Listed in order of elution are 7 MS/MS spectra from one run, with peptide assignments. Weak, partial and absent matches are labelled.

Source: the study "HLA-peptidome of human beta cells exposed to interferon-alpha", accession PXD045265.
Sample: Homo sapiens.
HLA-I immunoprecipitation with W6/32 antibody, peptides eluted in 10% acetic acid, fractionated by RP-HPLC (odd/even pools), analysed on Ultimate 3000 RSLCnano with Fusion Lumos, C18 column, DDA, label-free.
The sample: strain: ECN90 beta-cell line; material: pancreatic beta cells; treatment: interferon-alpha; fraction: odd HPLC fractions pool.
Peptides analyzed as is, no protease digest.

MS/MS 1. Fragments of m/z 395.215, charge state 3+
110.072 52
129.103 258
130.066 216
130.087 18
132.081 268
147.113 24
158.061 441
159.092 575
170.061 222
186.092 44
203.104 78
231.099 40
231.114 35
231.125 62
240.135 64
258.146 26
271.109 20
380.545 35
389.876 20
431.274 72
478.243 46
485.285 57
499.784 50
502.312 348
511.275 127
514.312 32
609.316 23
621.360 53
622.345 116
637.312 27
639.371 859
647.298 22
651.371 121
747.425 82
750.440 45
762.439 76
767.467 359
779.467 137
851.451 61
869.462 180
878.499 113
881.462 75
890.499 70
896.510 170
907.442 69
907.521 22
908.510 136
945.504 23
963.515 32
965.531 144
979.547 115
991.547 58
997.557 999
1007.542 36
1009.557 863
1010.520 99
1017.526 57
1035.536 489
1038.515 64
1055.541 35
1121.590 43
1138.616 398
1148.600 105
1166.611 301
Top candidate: WTEKHARQK (0.99)
Elemental formula: C52H82N18O14 | Backbone bonds with an ion: 7 of 8 | Species: Homo sapiens | Measured neutral mass: 1182.623 Da
Annotation: immonium H at 110.072; y1-H2O+ at 129.103; y1-NH3+ at 130.087; y1+ at 147.113; immonium W at 159.092; y2-NH3+ at 258.146; y3+ at 431.274; y4-NH3+ at 485.285; y4+ at 502.312; y5-NH3+ at 622.345; y5+ at 639.371; y6-NH3+ at 750.440; y6+ at 767.467; y7-H2O+ at 878.499; y7+ at 896.510; y8-H2O+ at 979.547; y8+ at 997.557

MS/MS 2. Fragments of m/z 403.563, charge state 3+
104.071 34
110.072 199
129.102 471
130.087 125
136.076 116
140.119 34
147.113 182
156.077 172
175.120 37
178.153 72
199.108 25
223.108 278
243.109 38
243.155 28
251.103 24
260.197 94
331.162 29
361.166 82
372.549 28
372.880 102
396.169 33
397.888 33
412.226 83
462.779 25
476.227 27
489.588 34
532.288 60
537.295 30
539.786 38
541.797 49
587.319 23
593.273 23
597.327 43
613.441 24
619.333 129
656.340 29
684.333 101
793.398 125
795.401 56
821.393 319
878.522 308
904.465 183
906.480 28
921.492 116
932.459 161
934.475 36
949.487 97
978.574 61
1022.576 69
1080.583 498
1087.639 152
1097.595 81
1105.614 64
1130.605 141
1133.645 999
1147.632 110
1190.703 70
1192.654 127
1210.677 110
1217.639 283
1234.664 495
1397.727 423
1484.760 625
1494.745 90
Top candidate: KSDERPVHIK (0.90)
Elemental formula: C52H89N17O16 | Backbone bonds with an ion: 4 of 9 | Species: Homo sapiens | Measured neutral mass: 1207.667 Da
Annotation: immonium H at 110.072; y1-H2O+ at 129.102; y1-NH3+ at 130.087; y1+ at 147.113; b2-NH3+ at 199.108; y2+ at 260.197; b3+ at 331.162; precursor-NH3+++ at 397.888; b7-NH3+ at 795.401; y7+ at 878.522; a8+ at 921.492; b8-NH3+ at 932.459; b8+ at 949.487; y9+ at 1080.583

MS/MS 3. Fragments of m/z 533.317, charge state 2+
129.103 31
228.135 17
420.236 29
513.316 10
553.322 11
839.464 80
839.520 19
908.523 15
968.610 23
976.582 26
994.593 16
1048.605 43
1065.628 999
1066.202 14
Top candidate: KRLDAVRHA (0.90)
Elemental formula: C45H80N18O12 | Backbone bonds with an ion: 3 of 8 | Species: Homo sapiens | Measured neutral mass: 1064.619 Da
Annotation: b4+ at 513.316; y5+ at 553.322; b7+ at 839.520; b8+ at 976.582; precursor+ at 1065.628

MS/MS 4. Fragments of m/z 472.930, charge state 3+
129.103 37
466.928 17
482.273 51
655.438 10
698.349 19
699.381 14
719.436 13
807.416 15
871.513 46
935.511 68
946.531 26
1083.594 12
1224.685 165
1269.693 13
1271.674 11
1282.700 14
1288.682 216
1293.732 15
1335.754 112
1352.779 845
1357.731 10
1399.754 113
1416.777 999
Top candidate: RLPDSELM(ox)RRK (0.60); alternatively something else (0.40)
Measured neutral mass: 1415.768 Da
Annotation: y1-H2O+ at 129.103; precursor-H2O+++ at 466.928; b4+ at 482.273; y5-CH4SO+ at 655.438; b6+ at 698.349; y5+ at 719.436; y7-CH4SO+ at 871.513; y7+ at 935.511; y9-CH4SO+ at 1083.594; precursor+ at 1416.777

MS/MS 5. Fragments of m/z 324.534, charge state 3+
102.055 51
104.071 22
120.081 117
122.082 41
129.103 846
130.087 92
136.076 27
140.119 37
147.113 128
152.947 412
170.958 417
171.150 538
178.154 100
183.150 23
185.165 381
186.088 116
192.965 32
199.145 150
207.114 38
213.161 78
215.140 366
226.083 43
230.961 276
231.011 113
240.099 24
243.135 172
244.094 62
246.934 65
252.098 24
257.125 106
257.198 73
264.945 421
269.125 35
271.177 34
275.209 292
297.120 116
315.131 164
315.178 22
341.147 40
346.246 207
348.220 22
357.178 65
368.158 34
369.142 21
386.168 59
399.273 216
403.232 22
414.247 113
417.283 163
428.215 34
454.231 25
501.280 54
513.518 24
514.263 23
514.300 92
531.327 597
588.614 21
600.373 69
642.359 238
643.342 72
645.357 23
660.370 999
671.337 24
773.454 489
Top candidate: VVLENAAKK (0.99)
Elemental formula: C43H78N12O13 | Backbone bonds with an ion: 7 of 8 | Species: Homo sapiens | Measured neutral mass: 970.580 Da
Annotation: immonium E at 102.055; y1-H2O+ at 129.103; y1-NH3+ at 130.087; y1+ at 147.113; a2+ at 171.150; int VL-CO at 185.165; int NA at 186.088; b2+ at 199.145; int VL at 213.161; int LE-CO at 215.140; int EN-H2O at 226.083; int LE at 243.135; int EN at 244.094; int NAA at 257.125; y2-H2O+ at 257.198; int AAK at 271.177; y2+ at 275.209; int ENA-H2O at 297.120; int ENA at 315.131; y3+ at 346.246; int LEN at 357.178; int ENAA at 386.168; y4-H2O+ at 399.273; y4+ at 417.283; int LENA at 428.215; y5-NH3+ at 514.300; y5+ at 531.327; y6-H2O+ at 642.359; y6-NH3+ at 643.342; y6+ at 660.370; y7+ at 773.454

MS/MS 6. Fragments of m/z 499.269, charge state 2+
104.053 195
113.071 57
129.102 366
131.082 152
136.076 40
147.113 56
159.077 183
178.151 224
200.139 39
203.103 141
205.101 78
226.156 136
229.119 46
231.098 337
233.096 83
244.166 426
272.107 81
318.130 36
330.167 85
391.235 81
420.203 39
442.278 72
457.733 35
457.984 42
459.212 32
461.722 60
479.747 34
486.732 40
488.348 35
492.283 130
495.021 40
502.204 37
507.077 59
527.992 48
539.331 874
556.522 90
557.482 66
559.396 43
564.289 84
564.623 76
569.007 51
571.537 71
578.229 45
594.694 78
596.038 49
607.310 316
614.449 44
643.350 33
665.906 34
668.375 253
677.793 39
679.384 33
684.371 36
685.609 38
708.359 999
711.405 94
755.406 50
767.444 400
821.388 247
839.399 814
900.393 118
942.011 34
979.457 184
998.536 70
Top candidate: TEVEPPGRL (0.98)
Elemental formula: C43H72N12O15 | Backbone bonds with an ion: 4 of 8 | Species: Homo sapiens | Measured neutral mass: 996.523 Da
Annotation: a2+ at 203.103; b2+ at 231.098; b3+ at 330.167; y4+ at 442.278; b4+ at 459.212; y5+ at 539.331; y6+ at 668.375; y7+ at 767.444

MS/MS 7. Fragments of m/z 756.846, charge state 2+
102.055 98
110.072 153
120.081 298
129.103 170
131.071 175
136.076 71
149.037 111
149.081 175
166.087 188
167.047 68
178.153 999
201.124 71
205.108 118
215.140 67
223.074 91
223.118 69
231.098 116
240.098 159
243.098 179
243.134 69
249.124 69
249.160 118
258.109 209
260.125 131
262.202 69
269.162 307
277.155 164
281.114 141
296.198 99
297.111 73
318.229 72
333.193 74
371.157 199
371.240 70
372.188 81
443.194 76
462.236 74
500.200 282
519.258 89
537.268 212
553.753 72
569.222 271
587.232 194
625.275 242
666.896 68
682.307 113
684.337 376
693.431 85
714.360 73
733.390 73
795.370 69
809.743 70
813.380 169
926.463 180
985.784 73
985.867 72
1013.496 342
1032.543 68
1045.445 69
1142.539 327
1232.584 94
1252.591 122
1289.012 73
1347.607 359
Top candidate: (ac)-AEQESLEFGKADF (0.99)
Elemental formula: C67H97N15O25 | Backbone bonds with an ion: 9 of 12 | Species: Homo sapiens | Measured neutral mass: 1511.677 Da
Annotation: immonium E at 102.055; immonium F at 120.081; y1+ at 166.087; int SL at 201.124; int LE-CO at 215.140; int EQ-H2O at 240.098; b2+ at 243.098; int LE at 243.134; int EQ at 258.109; y2+ at 281.114; int FGK at 333.193; b3+ at 371.157; int GKAD at 372.188; y4-H2O+ at 462.236; b4+ at 500.200; y5-H2O+ at 519.258; y5+ at 537.268; b5-H2O+ at 569.222; b5+ at 587.232; b6-H2O+ at 682.307; y6+ at 684.337; y7-H2O+ at 795.370; y7+ at 813.380; y8+ at 926.463; y9+ at 1013.496; y10+ at 1142.539; b11+ at 1232.584; y11-H2O+ at 1252.591; b12+ at 1347.607